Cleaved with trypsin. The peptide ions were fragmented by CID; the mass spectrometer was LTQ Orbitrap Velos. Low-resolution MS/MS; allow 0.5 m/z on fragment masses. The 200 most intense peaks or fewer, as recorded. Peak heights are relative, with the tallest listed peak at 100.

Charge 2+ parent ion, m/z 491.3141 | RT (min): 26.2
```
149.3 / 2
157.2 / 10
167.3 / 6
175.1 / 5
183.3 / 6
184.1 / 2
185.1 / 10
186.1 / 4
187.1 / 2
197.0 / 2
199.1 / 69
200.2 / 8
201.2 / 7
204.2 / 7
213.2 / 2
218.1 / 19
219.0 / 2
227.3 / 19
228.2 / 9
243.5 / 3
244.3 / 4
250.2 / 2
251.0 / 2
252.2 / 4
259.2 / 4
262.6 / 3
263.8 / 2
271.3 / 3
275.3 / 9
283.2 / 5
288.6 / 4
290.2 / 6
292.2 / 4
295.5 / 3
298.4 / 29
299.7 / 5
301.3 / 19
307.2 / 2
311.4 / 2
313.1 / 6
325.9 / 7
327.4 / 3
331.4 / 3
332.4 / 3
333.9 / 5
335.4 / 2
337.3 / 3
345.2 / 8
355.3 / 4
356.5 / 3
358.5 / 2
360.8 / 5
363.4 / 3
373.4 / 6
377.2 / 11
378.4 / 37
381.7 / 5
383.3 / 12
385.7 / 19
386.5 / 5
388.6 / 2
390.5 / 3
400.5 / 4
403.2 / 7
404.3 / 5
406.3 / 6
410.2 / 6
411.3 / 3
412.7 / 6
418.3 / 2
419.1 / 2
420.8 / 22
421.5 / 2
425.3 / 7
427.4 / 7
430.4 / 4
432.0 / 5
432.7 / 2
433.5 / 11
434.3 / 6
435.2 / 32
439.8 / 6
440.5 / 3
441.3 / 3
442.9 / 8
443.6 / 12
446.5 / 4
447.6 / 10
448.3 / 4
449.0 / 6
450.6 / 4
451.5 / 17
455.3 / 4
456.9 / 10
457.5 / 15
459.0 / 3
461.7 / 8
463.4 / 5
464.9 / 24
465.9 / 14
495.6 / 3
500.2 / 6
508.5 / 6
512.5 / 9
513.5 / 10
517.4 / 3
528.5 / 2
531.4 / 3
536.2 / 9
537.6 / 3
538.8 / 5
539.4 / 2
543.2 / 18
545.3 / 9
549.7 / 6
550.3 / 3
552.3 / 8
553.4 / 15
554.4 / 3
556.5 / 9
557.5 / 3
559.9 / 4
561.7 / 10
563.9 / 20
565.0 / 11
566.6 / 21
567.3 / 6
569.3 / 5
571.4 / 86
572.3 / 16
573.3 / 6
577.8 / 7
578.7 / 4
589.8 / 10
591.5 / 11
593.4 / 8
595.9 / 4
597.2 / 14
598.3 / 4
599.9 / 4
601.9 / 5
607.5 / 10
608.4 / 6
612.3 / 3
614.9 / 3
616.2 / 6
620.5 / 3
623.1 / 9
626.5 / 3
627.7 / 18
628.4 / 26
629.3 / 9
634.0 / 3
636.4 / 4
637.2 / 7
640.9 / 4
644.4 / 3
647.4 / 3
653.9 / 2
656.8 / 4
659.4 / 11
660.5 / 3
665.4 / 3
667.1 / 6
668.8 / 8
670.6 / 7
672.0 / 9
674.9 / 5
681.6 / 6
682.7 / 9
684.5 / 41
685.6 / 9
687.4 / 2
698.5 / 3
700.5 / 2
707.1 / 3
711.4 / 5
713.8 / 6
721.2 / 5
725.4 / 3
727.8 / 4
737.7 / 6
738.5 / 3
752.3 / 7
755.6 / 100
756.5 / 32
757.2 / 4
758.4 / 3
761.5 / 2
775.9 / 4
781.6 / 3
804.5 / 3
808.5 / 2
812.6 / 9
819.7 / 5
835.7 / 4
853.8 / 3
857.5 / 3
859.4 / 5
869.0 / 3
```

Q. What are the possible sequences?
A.
- LLAINRPGK, 99%

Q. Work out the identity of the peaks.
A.
m/z 227.3: b2
m/z 298.4: b3
m/z 301.3: y3
m/z 378.4: y7++
m/z 435.2: y8++
m/z 457.5: y4
m/z 571.4: y5
m/z 572.3: y5 isotope
m/z 681.6: b6
m/z 684.5: y6
m/z 685.6: y6 isotope
m/z 755.6: y7
m/z 756.5: y7 isotope
m/z 835.7: b8

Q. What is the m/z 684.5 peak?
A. At m/z 684.5: y6, corresponding to the last 6 residues (INRPGK), charge 1+.

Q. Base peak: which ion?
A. m/z 755.6: y7, the last 7 residues (AINRPGK), charge 1+.

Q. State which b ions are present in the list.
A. b2, b3, b6 and b8.